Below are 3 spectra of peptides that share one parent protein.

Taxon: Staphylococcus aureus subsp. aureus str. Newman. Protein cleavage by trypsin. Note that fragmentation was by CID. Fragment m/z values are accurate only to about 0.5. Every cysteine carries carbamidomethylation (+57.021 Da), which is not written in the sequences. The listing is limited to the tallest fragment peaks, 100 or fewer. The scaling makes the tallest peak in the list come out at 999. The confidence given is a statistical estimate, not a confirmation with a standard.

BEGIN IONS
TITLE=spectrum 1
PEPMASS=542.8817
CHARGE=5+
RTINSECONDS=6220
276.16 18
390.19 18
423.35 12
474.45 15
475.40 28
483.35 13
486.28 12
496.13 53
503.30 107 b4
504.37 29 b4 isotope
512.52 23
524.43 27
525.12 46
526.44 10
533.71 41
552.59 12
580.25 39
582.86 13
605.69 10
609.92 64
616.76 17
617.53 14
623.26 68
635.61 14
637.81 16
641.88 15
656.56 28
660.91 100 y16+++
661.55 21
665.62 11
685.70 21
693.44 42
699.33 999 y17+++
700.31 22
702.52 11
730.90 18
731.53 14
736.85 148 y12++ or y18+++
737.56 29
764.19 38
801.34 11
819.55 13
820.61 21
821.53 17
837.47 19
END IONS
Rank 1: FQNIIDIEHQLKEHQGDLEYLK
Estimated probability: 99%

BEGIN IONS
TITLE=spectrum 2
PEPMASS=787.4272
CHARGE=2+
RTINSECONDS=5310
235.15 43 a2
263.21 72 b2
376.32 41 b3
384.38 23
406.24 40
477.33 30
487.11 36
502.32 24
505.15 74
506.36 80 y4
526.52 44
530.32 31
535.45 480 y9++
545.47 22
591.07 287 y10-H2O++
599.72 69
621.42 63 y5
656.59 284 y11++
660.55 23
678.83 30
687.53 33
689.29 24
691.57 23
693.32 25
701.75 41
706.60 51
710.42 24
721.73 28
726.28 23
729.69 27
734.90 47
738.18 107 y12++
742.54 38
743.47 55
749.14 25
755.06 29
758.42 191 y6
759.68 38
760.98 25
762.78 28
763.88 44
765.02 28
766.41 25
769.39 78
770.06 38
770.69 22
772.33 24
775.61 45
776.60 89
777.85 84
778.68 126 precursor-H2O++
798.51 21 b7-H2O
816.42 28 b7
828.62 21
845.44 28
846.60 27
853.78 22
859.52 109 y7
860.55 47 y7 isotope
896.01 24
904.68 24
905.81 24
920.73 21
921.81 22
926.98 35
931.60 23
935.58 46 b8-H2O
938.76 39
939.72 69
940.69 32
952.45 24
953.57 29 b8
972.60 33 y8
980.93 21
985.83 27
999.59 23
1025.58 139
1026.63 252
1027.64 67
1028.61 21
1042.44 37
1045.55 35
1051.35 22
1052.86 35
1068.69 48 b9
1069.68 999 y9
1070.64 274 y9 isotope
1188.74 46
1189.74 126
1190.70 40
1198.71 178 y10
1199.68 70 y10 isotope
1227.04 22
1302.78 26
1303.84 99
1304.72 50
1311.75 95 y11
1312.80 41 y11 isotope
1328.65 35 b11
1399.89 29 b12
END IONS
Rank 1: VYIEPLTHDFIAR
Estimated probability: 90%

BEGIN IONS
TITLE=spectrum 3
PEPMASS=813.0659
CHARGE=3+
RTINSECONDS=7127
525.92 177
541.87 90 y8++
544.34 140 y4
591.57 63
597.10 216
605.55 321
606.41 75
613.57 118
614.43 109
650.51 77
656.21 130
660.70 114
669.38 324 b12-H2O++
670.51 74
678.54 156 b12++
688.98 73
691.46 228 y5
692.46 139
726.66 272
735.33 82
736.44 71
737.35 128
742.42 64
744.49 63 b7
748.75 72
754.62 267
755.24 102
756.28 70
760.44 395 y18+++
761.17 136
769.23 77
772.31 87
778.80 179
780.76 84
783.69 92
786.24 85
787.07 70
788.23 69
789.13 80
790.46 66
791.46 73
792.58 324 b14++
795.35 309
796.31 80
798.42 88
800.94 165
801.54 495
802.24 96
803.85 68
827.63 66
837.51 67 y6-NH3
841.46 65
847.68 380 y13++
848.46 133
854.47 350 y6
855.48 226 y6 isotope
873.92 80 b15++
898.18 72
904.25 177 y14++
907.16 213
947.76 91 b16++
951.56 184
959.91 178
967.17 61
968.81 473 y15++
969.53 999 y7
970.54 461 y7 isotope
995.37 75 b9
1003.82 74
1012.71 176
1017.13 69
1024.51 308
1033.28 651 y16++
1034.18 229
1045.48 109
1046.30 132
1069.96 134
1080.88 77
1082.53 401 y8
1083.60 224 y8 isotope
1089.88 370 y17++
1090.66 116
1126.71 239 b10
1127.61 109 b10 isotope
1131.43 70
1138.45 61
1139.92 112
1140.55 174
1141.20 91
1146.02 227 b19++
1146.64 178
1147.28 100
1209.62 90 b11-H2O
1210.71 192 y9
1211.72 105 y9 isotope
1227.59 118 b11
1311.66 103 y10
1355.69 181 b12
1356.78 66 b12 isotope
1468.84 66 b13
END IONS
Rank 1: GTTLEEIHNMTQIDYFFLHK
Estimated probability: 99%

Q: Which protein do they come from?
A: Carbamoyl phosphate synthase large chain (carB, A6QGA4).

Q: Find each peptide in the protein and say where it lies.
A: VYIEPLTHDFIAR (64-76), GTTLEEIHNMTQIDYFFLHK (442-461), FQNIIDIEHQLKEHQGDLEYLK (462-483).

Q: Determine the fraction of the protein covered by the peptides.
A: Coverage by residue: 55 of 1057 (5%).